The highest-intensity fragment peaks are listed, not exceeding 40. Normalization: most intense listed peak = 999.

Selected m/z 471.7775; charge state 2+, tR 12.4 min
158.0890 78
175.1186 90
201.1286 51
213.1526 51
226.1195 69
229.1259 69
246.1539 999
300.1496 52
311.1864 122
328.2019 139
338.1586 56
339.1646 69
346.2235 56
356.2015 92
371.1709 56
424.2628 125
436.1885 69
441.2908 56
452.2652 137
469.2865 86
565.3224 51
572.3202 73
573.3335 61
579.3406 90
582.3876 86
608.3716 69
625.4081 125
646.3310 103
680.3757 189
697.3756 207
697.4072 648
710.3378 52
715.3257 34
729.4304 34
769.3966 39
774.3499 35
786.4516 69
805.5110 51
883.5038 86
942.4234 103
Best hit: RGAAIIDAR (0.99)
Share of listed intensity explained: 52%
Bonds covered: 6 of 8
Precursor neutral mass: 941.540 Da
Fragment matches:
mz,ion
175.1186,y1
246.1539,y2
729.4304,y7
786.4516,y8
356.2015,b4
469.2865,b5
697.4072,b7
229.1259,y2-NH3
452.2652,b5-NH3
680.3757,b7-NH3
441.2908,a5

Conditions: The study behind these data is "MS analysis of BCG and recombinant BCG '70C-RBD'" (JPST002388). Experimental condition: organism: Mycobacterium bovis BCG; medium: Sauton medium; extract: SDS-PAGE gel band, in-gel trypsin digest. Proteins were cut into peptides with trypsin. Measured on TripleTOF 5600.